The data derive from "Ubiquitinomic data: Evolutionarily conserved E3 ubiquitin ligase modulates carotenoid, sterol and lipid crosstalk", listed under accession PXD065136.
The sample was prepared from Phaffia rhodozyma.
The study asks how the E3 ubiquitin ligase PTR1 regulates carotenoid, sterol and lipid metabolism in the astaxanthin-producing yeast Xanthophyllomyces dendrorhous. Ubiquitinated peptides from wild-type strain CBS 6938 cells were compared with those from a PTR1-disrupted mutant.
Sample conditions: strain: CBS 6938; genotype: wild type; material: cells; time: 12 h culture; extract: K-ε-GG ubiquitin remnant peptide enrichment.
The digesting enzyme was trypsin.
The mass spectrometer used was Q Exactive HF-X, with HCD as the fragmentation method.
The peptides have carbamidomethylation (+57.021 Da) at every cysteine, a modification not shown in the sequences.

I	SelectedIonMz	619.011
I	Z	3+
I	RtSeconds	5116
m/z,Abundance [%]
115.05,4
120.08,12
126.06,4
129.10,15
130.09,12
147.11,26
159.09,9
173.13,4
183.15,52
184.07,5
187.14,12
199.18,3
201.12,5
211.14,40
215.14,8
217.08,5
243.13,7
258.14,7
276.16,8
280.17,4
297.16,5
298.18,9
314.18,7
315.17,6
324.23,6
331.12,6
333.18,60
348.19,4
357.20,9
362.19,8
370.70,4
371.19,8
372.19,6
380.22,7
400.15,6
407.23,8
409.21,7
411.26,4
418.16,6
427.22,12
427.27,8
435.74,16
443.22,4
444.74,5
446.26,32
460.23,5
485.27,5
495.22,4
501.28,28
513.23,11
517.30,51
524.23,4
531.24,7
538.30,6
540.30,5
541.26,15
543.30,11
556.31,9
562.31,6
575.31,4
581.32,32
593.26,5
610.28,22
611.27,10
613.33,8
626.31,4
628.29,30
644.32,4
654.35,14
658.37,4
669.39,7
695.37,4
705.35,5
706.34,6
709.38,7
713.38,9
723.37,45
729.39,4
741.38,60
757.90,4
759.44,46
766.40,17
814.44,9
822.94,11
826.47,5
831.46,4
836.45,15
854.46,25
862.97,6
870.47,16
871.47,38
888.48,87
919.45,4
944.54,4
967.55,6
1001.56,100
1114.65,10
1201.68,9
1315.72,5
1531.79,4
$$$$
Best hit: IPLSENSIIEK[GG]ALGEK 99%
Modifications: a diglycine remnant of ubiquitin on K11; Calculated monoisotopic mass: 1854.0098 Da; Explained intensity: 81%; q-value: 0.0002; Protein: 60s ribosomal protein l7 (A0A0F7SMR6); Protein positions: 168-183; Measured neutral mass: 1854.011 Da
Assignments:
| m/z | ion |
|---|---|
| 147.11 | y(1) |
| 276.16 | y(2) |
| 333.18 | y(3) |
| 446.26 | y(4) |
| 517.30 | y(5) |
| 759.44 | y(6) |
| 380.22 | y(6)++ |
| 888.48 | y(7) |
| 444.74 | y(7)++ |
| 1001.56 | y(8) |
| 501.28 | y(8)++ |
| 1114.65 | y(9) |
| 1201.68 | y(10) |
| 1315.72 | y(11) |
| 658.37 | y(11)++ |
| 1531.79 | y(13) |
| 766.40 | y(13)++ |
| 822.94 | y(14)++ |
| 871.47 | y(15)++ |
| 581.32 | y(15)+++ |
| 211.14 | b(2) |
| 324.23 | b(3) |
| 411.26 | b(4) |
| 540.30 | b(5) |
| 654.35 | b(6) |
| 741.38 | b(7) |
| 854.46 | b(8) |
| 967.55 | b(9) |
| 129.10 | y(1)-H2O |
| 130.09 | y(1)-NH3 |
| 258.14 | y(2)-H2O |
| 315.17 | y(3)-H2O |
| 870.47 | y(7)-H2O |
| 435.74 | y(7)-H2O++ |
| 757.90 | y(13)-NH3++ |
| 723.37 | b(7)-H2O |
| 836.45 | b(8)-H2O |
| 183.15 | a(2) |
| 713.38 | a(7) |
| 826.47 | a(8) |
| 613.33 | precursor-NH3+++ |
| 173.13 | int LS-CO |
| 201.12 | int LS |
| 215.14 | int IE-CO |
| 217.08 | int SE |
| 243.13 | int IE |
| 280.17 | int PLS-H2O |
| 298.18 | int PLS |
| 314.18 | int K[GG]A |
| 331.12 | int SEN |
| 371.19 | int ALGE |
| 372.19 | int EK[GG] |
| 418.16 | int SENS |
| 427.22 | int PLSE |
| 427.27 | int K[GG]AL |
| 443.22 | int EK[GG]A |
| 485.27 | int IEK[GG] |
| 541.26 | int PLSEN |
| 556.31 | int IEK[GG]A |
| 628.29 | int PLSENS |